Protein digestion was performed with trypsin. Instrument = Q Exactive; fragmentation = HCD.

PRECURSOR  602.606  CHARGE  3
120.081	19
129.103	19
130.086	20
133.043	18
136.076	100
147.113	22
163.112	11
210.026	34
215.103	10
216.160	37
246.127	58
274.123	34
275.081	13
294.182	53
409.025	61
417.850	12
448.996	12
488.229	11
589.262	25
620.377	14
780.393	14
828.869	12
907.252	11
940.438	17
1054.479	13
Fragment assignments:
147.11  y(1)
294.18  y(2)
620.38  y(5)
940.44  y(7)
1054.48  y(8)
274.12  b(2)
589.26  b(5)
129.10  y(1)-H2O
130.09  y(1)-NH3
133.04  a(1)
246.13  a(2)
215.10  internal VD
275.08  internal NC(cam)
120.08  F immonium
136.08  Y immonium
Sequences that fit:
- C(cam)IVDTYNC(cam)C(cam)NLVFK (confidence 0.99)
Mods: carbamidomethylation on C1, carbamidomethylation on C8 and carbamidomethylation on C9; Formula: C77H120N20O24S3; Matched intensity: 67%; Cleavages seen: 7 of 13; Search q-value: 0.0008; Precursor neutral mass: 1804.796 Da; Residues whose order the peaks leave open: C1-I2, V3-T5, N10-V12